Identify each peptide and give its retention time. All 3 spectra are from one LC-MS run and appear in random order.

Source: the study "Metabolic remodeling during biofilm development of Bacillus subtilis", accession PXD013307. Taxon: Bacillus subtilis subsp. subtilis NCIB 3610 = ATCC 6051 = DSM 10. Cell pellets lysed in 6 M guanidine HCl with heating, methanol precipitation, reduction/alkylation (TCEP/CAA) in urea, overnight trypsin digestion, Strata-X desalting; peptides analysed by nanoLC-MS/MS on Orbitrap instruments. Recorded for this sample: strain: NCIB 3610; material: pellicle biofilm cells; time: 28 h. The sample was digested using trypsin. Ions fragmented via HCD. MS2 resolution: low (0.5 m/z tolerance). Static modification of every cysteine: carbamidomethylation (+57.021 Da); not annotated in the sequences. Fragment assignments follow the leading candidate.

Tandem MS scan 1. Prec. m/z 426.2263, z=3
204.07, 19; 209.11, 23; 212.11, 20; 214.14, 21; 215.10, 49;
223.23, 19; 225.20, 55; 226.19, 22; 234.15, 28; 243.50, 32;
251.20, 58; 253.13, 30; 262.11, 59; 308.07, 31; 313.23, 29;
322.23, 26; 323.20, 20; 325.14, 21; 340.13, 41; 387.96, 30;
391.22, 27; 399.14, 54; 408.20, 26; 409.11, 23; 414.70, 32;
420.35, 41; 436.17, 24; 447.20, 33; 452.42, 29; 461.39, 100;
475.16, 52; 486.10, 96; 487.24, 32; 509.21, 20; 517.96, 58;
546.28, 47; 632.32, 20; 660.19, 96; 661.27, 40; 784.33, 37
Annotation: 262.11 (y2), 399.14 (y3), 486.10 (y4), 784.33 (y7), 461.39 (y8++), 308.07 (y8+++), 517.96 (y9++), 340.13 (b6++), 452.42 (y8-H2O++), 215.10 (a2), 509.21 (y9-NH3++ or y9-H2O++), 420.35 (precursor-H2O+++), 487.24 (y4 isotope)
Proposed sequence: EILHANISHDK
Estimated confidence: firm, 99%
RT (min): 21.4

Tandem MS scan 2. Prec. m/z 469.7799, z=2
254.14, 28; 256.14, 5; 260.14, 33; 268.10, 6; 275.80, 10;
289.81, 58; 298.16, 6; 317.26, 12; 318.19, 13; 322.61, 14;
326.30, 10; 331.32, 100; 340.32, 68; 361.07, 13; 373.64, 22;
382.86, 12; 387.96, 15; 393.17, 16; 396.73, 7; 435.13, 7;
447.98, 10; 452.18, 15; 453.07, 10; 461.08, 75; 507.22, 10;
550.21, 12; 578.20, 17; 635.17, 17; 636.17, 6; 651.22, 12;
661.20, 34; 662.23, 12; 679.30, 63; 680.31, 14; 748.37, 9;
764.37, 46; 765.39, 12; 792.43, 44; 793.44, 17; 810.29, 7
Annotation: 260.14 (y2), 361.07 (y3), 256.14 (b2), 393.17 (b3), 507.22 (b4), 254.14 (b4++), 578.20 (b5), 289.81 (b5++), 679.30 (b6), 340.32 (b6++), 792.43 (b7), 396.73 (b7++), 461.08 (precursor-H2O++), 680.31 (b6 isotope), 793.44 (b7 isotope)
Proposed sequence: RVHNATIK
Estimated confidence: firm, 99%
RT (min): 15.4

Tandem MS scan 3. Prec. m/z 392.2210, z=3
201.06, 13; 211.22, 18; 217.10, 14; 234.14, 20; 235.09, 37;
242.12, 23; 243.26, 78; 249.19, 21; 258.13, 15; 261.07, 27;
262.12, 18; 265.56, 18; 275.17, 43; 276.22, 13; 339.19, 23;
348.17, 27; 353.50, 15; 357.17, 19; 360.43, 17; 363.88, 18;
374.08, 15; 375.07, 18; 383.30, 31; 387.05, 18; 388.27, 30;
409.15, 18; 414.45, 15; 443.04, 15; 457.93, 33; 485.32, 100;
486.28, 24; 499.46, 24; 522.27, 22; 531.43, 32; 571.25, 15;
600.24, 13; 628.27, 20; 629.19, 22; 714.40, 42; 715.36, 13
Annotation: 275.17 (y2), 388.27 (y3), 485.32 (y4), 243.26 (y4++), 714.40 (y6), 414.45 (y7++), 457.93 (y8++), 531.43 (y9++), 261.07 (b2), 348.17 (b3), 258.13 (y2-NH3), 486.28 (y4 isotope), 715.36 (y6 isotope)
Proposed sequence: IM[Oxidation]SLNDPLKK
Estimated confidence: firm, 99%
RT (min): 27.6